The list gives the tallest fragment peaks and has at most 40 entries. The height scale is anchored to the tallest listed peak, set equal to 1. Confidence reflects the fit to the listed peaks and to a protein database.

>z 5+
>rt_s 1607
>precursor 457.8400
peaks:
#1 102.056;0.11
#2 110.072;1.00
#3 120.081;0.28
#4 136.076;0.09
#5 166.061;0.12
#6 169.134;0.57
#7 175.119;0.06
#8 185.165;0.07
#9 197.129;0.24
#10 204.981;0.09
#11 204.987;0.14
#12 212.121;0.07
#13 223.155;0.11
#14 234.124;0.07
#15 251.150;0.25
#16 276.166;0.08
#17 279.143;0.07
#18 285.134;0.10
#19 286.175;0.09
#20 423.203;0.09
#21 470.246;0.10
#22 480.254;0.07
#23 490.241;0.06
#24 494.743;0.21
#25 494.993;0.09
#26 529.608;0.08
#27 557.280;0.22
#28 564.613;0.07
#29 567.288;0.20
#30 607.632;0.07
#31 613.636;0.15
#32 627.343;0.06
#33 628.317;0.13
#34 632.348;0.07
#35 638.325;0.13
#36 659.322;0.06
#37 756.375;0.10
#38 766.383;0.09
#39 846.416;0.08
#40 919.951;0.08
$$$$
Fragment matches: y1 +R 175.119; y2 +T 276.166; y4 +GH 470.246; y5 +P 567.288; y6 +A 638.325; y8 +GA 766.383; y16(2+) 846.416; y16(3+) 564.613; y17(2+) +F 919.951; y17(3+) 613.636; y18(3+) +H 659.322; b2 +PV 197.129; b11(2+) 627.343; y15-NH3(2+) 756.375; a2 169.134; internal LH-CO 223.155; internal LH 251.150; internal HF 285.134; immonium E 102.056; immonium H 110.072; immonium F 120.081; immonium Y 136.076
Best candidate: PVLHFYVRPSGHEGAAPGHTR
Chance of being right: 99%
Modifications: none
Calculated monoisotopic mass: 2284.1614 Da
Precursor mass error: +1.0 ppm
Explained intensity: 69%
Organism: Homo sapiens
Observed mass: 2284.164 Da
Stretches of unproven order: P1-V2, Y6-G11, H12-E13, G14-A15, G18-H19

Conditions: The biological material was derived from Homo sapiens. The sample: strain: HEK293; material: cells; method: SILAC labelling; fraction: 13. These are HCD spectra.